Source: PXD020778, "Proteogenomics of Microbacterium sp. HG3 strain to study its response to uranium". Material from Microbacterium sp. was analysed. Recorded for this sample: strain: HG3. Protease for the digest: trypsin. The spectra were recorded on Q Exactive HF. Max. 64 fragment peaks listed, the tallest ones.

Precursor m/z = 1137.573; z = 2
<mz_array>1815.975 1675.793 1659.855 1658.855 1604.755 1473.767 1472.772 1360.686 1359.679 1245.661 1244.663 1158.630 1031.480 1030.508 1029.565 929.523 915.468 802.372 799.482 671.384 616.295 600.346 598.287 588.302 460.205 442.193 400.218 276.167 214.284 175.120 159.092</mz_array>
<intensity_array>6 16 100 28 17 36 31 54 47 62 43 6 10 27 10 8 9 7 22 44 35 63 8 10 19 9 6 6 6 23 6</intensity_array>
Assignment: TDKDGVWIDSQTEKAPNLTR (99%)
PTMs: none; Formula: C97H156N28O35; Monoisotopic mass: 2273.1288 Da; Explained intensity: 75%; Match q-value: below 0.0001; Order taken from the database: T1-D4, G5-V6, S10-Q11, T12-E13, P16-L18
Peak annotations: 159.092 (imm(W)), 175.120 (y1), 276.167 (y2), 400.218 (internal KDGV), 442.193 (b4-18), 460.205 (b4), 588.302 (a6), 598.287 (b6-18), 600.346 (y5), 616.295 (b6), 671.384 (y6), 799.482 (y7), 802.372 (b7), 915.468 (b8), 1029.565 (y9), 1244.663 (y11), 1245.661 (y11 isotope), 1359.679 (y12), 1360.686 (y12 isotope), 1472.772 (y13), 1473.767 (y13 isotope), 1658.855 (y14)